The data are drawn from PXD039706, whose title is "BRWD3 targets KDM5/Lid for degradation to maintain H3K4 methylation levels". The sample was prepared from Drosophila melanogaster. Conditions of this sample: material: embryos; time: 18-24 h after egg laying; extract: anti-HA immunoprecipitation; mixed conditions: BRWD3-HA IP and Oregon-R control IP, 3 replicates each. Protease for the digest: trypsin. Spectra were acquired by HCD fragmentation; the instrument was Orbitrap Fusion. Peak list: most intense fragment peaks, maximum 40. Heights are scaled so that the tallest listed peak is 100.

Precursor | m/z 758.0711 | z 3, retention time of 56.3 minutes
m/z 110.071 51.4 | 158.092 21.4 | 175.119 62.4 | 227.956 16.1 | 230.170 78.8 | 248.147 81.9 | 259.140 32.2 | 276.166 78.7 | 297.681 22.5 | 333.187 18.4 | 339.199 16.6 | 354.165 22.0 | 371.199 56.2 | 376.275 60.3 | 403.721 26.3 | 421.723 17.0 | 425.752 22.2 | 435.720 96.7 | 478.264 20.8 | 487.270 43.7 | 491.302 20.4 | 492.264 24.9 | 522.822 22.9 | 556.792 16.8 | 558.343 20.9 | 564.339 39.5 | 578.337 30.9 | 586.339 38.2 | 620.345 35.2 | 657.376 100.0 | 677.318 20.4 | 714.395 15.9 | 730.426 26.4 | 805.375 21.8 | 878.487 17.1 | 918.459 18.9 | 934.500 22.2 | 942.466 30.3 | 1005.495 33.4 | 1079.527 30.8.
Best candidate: [+229.1629]-AH[+57.0215]VM[+15.9949]EIQLNGGSIEDK[+229.1629]
Assignment confidence: leaning
Neutral mass: 2271.191 Da
Explained peaks: [(110.071, "imm H"), (230.170, "cleaved tag"), (248.147, "b2++"), (297.681, "b3++"), (371.199, "b4++"), (376.275, "y1"), (435.720, "b5++"), (491.302, "y2"), (492.264, "b6++"), (620.345, "y3"), (934.500, "y7")]